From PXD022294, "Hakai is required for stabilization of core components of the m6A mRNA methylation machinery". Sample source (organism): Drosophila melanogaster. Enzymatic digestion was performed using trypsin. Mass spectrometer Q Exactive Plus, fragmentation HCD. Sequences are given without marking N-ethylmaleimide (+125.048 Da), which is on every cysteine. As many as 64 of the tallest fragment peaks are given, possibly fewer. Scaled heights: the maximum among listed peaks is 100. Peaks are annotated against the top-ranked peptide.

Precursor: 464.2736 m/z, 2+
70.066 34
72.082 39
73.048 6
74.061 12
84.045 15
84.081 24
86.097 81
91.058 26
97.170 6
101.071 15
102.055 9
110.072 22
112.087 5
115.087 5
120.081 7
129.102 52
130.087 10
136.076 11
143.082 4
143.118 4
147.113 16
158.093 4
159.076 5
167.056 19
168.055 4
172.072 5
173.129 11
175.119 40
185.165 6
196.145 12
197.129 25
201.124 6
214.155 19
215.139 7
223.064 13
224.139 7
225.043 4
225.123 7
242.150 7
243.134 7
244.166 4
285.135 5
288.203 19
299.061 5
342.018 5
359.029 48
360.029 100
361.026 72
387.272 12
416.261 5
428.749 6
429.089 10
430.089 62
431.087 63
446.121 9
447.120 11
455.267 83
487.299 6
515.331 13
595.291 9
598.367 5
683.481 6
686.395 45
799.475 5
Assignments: y1 175.119; y2 288.203; y3 387.272; y4 515.331; y6 686.395; y7 799.475; b2 242.150; y1-NH3 158.093; b2-H2O 224.139; b2-NH3 225.123; a1 101.071; a2 214.155; precursor-H2O^2+ 455.267; immonium V 72.082; immonium Q-NH3 84.045; immonium L/I 86.097; immonium R-NH3 112.087
Interpretation: QLGNQVIR
Estimated confidence: high, 99%
Other contenders: -
Formula: C39H70N14O12; Monoisotopic mass: 926.5298 Da; Bonds covered: 6 of 7; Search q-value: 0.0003; Protein: Dynamin (shi, P27619); Protein positions: 509-516